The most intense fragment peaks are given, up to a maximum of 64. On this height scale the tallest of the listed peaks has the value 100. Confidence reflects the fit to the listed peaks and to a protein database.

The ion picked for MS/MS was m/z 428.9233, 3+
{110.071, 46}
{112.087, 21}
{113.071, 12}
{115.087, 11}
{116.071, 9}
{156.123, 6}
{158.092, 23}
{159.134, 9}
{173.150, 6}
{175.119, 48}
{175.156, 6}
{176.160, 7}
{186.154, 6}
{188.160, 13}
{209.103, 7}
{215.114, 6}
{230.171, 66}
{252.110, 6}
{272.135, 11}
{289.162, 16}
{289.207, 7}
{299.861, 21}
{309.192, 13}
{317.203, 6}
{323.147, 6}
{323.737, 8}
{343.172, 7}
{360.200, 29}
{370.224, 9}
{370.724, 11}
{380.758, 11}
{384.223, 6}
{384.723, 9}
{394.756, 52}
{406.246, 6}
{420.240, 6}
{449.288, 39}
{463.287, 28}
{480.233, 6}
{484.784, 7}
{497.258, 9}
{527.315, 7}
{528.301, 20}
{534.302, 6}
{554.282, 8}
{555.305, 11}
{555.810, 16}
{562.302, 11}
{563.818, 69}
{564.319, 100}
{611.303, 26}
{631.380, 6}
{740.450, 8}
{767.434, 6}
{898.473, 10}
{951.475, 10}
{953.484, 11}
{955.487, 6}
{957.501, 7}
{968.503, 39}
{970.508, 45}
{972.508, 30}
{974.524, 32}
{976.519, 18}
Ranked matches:
1) [TMT6plex]-SK[TMT6plex]GGHAGGR: 99%
Chemical formula: C48[13C]8H95N17[15N]2O15 | Calculated mass: 1283.7464 Da | Error: +1.3 ppm | Bonds covered: 8 of 8 | Protein's organism: Mus musculus | Measured neutral mass: 1283.748 Da | Order taken from the database: none
Matched peaks: imm. H (110.071), imm. R-NH3 (112.087), y1-NH3 (158.092), y1 (175.119), y2-NH3 (215.114), whole tag (230.171), int GGH (252.110), y3-NH3 (272.135), y3 (289.162), a1 (289.207), b1 (317.203), int GGHA (323.147), y4-NH3 (343.172), y4 (360.200), b4^2 (394.756), b5^2 (463.287), y5-NH3 (480.233), y8^2 (484.784), y5 (497.258), b7^2 (527.315), y6 (554.282), y7 (611.303)

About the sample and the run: Taxonomy: Mus musculus. Sample details: strain: C3H/10T1/2; material: cell lysate; extract: 4xS1m aptamer RNA pulldown, RNase A eluate. Cleavage enzyme: trypsin. How were the spectra acquired? On LTQ Orbitrap Elite, using HCD.